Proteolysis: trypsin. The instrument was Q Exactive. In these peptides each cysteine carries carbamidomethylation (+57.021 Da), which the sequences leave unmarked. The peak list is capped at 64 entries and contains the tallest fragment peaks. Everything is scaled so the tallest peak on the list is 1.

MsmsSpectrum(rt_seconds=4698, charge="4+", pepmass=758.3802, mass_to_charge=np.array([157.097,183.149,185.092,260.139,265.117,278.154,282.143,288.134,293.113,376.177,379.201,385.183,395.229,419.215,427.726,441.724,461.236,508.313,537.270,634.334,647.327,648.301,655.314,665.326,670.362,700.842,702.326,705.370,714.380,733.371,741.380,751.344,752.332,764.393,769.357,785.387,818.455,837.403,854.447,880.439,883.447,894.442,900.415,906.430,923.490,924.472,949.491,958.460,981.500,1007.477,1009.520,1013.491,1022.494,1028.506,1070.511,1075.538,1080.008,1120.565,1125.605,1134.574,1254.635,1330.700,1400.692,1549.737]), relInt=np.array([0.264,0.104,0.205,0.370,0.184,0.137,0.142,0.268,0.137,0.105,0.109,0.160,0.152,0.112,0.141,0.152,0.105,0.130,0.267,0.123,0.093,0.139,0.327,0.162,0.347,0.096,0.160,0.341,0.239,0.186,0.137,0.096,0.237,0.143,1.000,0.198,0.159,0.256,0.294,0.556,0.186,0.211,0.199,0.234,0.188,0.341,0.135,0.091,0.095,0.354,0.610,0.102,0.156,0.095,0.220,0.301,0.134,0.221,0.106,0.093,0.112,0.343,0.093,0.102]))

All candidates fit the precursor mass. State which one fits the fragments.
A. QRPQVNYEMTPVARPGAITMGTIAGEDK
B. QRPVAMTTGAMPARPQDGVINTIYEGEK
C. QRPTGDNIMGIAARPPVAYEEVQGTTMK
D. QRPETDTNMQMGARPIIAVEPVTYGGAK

C
Ion matches (b and y): 3 for A, 2 for B, 19 for C and 2 for D.

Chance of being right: 90%
Assignments:
265.12,int(YE-CO)
278.15,y2
293.11,int(YE)
376.18,b7-H2O^2
379.20,y3
385.18,b7^2
441.72,b8^2
537.27,y5
647.33,y6-H2O
648.30,y6-NH3
655.31,b6
665.33,y6
670.36,b19^3
741.38,b14^2
751.34,b7-H2O
752.33,b7-NH3
764.39,y7
769.36,b7
880.44,y16-NH3^2
923.49,b18^2
924.47,y17^2
1009.52,y19^2
1013.49,b9
1022.49,y9
1070.51,b10
1254.64,b12
1549.74,y14